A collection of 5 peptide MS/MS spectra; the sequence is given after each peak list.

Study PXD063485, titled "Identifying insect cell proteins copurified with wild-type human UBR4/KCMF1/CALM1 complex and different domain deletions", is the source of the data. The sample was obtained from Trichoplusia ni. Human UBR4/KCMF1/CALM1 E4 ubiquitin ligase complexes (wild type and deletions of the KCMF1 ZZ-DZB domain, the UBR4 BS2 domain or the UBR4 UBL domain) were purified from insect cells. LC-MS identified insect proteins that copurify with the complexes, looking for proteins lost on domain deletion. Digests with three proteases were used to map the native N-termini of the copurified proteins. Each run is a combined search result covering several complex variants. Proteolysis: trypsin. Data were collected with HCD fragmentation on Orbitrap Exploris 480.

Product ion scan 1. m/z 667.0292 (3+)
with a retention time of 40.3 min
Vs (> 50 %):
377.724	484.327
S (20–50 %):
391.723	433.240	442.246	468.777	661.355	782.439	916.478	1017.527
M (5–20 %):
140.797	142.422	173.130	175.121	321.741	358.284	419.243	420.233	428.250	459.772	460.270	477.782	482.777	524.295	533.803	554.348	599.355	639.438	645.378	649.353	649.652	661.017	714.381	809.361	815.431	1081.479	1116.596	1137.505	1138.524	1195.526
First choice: IDRIFHTVTTTDDPVIR
Reliability: very likely, 90%
Matched intensity: 56%
Fragment annotation: [(484.327, "y4"), (1017.527, "y9"), (433.240, "b7-18^2"), (442.246, "b7^2"), (391.723, "b6^2"), (782.439, "b6"), (916.478, "y8"), (661.355, "parent-17^3"), (645.378, "b5"), (815.431, "y7"), (482.777, "b8-18^2"), (599.355, "y5"), (175.121, "y1"), (714.381, "y6"), (1116.596, "y10")]

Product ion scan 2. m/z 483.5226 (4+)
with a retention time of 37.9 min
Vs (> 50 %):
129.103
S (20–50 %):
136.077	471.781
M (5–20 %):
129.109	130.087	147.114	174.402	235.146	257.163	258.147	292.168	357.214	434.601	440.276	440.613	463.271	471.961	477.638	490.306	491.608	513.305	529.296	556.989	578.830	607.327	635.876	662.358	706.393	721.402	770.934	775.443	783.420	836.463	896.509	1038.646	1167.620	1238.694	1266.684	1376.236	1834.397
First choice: VYKVGDIVDIRGNGAVQK
Reliability: very likely, 90%
Matched intensity: 71%
Fragment annotation: [(129.103, "y1-18"), (471.781, "y9^2"), (136.077, "Imm-Y"), (529.296, "y10^2"), (578.830, "y11^2"), (770.934, "y15^2"), (721.402, "y14^2"), (258.147, "y2-17"), (292.168, "int YK"), (147.114, "y1"), (556.989, "y16^3"), (662.358, "b6"), (130.087, "y1-17"), (235.146, "a2"), (463.271, "y9-17^2"), (775.443, "b7"), (257.163, "y2-18"), (706.393, "b13-18^2"), (490.306, "b4"), (357.214, "y3-17")]

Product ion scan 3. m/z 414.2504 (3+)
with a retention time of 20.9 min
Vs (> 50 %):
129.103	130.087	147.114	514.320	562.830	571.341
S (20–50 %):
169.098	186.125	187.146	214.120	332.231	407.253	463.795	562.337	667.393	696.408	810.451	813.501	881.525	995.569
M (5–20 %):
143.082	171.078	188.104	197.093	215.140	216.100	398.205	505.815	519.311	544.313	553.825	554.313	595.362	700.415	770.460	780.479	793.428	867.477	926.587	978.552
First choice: VNTLIRPDGKK
Reliability: near certain, 99%
Matched intensity: 70%
Fragment annotation: [(129.103, "y1-18"), (147.114, "y1"), (130.087, "y1-17"), (571.341, "y10^2"), (562.830, "y10-17^2"), (514.320, "y9^2"), (332.231, "y3"), (813.501, "y7"), (214.120, "b2"), (407.253, "y7^2"), (562.337, "y10-18^2"), (186.125, "a2"), (187.146, "int TL-28"), (463.795, "y8^2"), (197.093, "b2-17"), (700.415, "y6"), (216.100, "int NT"), (188.104, "int NT-28"), (398.205, "int PDGK"), (926.587, "y8"), (544.313, "y5"), (215.140, "int TL")]

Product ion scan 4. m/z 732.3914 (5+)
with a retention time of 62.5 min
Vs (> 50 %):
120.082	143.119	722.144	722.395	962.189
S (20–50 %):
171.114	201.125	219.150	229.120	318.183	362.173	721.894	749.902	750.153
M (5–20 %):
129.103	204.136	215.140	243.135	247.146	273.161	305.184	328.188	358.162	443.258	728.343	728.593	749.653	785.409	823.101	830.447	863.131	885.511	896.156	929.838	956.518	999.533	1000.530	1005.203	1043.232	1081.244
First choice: AVFVDLEPTVVDEVRTGTYRQLFHPEQLITGK
Reliability: very likely, 90%
Matched intensity: 66%
Fragment annotation: [(962.189, "y25^3"), (120.082, "Imm-F"), (143.119, "a2"), (219.150, "int VF-28"), (201.125, "y4-17^2"), (171.114, "b2"), (229.120, "int DL"), (318.183, "b3"), (362.173, "int FVD"), (305.184, "y3"), (247.146, "int VF"), (1005.203, "y26^3"), (1000.530, "b26^3"), (929.838, "y24^3"), (863.131, "y22^3"), (885.511, "y8"), (896.156, "y23^3"), (443.258, "y8^2"), (1081.244, "y28^3"), (358.162, "int DLE"), (204.136, "y2"), (830.447, "b22^3"), (129.103, "y1-18"), (328.188, "int VDL"), (243.135, "int LE"), (215.140, "int IT")]

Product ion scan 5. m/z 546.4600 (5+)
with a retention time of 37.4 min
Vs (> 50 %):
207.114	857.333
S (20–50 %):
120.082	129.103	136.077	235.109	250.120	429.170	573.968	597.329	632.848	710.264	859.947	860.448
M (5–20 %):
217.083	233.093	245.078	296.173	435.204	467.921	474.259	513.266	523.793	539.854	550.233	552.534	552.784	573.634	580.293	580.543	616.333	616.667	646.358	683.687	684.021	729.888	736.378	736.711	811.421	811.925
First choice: NYDEGTSDKPYGHAFVAGIDRYPR
Reliability: near certain, 99%
Matched intensity: 51%
Fragment annotation: [(860.448, "y15^2 iso1"), (120.082, "Imm-F"), (859.947, "y15^2"), (136.077, "Imm-Y"), (632.848, "y11^2"), (597.329, "y10^2"), (250.120, "a2"), (573.968, "y15^3 iso1"), (573.634, "y15^3"), (736.711, "y20^3 iso1"), (729.888, "y13^2"), (616.667, "y16^3 iso1"), (523.793, "y9^2"), (474.259, "y8^2"), (296.173, "y4^2"), (684.021, "y18^3 iso1"), (736.378, "y20^3"), (467.921, "y12^3"), (616.333, "y16^3"), (435.204, "int DRY"), (683.687, "y18^3"), (811.925, "y14^2 iso1"), (811.421, "y14^2")]